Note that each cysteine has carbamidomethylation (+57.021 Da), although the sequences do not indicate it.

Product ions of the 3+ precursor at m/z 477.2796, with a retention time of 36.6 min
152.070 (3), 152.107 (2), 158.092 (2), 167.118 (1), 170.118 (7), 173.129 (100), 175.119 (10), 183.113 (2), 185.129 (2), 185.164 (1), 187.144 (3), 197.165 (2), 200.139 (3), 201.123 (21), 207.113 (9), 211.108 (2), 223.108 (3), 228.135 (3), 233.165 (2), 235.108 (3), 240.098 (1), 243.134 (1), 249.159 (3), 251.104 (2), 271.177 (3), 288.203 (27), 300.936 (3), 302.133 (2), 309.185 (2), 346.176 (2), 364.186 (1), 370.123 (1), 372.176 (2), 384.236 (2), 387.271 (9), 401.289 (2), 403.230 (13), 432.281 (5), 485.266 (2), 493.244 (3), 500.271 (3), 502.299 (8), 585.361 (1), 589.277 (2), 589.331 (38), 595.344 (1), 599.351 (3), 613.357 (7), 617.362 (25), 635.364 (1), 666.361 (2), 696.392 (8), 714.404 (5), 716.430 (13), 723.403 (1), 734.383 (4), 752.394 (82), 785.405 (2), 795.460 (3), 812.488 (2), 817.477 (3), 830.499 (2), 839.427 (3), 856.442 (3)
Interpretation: KIEELTVK(hib)DLR
Posterior probability: 90%
Precursor mass error: -1.3 ppm; Neutral mass: 1428.817 Da; Order taken from the database: K1-E4
Matched peaks: 175.119 -> y1 | 288.203 -> y2 | 403.230 -> y3 | 617.362 -> y4 | 309.185 -> y4^2 | 716.430 -> y5 | 817.477 -> y6 | 500.271 -> b4 | 613.357 -> b5 | 714.404 -> b6 | 158.092 -> y1-NH3 | 271.177 -> y2-NH3 | 599.351 -> y4-H2O | 595.344 -> b5-H2O | 696.392 -> b6-H2O | 795.460 -> b7-H2O | 585.361 -> a5 | 372.176 -> IEE internal

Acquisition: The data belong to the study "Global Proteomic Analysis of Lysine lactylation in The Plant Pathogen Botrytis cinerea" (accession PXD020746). Sample details: organism: Botrytis cinerea; strain: B05.10; material: mycelium; genotype: wild type; medium: YEPD; extract: anti-lactyllysine enriched tryptic peptides. Digestion: trypsin. MS instrument: Q Exactive HF | fragmentation: HCD.